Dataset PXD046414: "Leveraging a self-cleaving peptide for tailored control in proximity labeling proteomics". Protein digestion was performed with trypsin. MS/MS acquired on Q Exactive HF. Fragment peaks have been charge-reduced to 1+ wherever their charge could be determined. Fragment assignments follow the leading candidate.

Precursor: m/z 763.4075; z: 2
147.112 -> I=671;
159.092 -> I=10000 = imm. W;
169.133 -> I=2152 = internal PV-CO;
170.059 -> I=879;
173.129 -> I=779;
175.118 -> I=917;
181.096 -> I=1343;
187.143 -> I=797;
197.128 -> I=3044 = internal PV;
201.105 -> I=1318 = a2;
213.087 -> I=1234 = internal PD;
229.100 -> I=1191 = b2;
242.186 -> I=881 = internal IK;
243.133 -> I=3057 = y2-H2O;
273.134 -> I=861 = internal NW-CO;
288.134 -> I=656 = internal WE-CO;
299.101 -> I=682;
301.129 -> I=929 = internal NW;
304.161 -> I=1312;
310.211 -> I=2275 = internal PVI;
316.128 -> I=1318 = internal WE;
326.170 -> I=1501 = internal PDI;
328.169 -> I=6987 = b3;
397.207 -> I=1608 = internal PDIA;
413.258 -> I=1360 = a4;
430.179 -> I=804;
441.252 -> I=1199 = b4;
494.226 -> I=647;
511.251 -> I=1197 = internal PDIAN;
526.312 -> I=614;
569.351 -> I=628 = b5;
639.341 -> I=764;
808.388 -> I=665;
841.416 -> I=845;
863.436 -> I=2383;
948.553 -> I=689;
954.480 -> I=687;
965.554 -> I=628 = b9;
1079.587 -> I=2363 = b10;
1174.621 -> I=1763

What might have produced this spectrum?
MPVIKPDIANWEL (0.99)

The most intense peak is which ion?
The signal at m/z 159.092 corresponds to imm. W, namely the immonium ion of tryptophan.

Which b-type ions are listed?
b2, b3, b4, b5, b9 and b10.